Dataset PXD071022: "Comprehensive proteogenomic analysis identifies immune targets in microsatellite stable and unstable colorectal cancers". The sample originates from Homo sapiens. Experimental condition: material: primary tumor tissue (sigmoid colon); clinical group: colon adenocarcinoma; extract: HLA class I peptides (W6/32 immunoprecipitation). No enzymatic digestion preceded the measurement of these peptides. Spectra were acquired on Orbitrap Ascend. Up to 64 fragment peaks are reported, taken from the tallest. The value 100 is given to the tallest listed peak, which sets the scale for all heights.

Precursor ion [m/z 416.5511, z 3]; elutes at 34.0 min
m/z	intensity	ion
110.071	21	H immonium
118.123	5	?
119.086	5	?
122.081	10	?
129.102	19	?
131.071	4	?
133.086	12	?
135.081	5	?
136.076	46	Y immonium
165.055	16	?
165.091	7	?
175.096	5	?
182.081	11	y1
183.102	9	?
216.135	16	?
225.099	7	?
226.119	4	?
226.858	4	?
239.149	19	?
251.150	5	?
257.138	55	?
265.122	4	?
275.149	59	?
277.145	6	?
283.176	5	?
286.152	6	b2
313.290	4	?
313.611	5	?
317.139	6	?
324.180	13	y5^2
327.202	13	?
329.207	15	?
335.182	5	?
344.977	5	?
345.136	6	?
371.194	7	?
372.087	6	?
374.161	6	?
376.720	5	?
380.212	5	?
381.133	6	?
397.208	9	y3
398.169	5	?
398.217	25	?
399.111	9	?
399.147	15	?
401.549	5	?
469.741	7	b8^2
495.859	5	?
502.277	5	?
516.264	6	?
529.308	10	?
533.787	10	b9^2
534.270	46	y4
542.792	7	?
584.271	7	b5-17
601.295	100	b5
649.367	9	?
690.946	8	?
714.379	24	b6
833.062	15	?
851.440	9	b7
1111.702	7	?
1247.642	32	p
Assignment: RELSDLHSKY
Assignment confidence: 99%
Lower-ranked matches: none in contention
Elemental formula: C54H86N16O18; Calculated mass: 1246.6306 Da; Mass error: +0.7 ppm; Bonds covered: 6 of 9; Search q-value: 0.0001; Protein match: Envoplakin (EVPL, Q92817); Species: Homo sapiens; Precursor neutral mass: 1246.631 Da; Residues the ladder does not order: R1-E2, L3-D5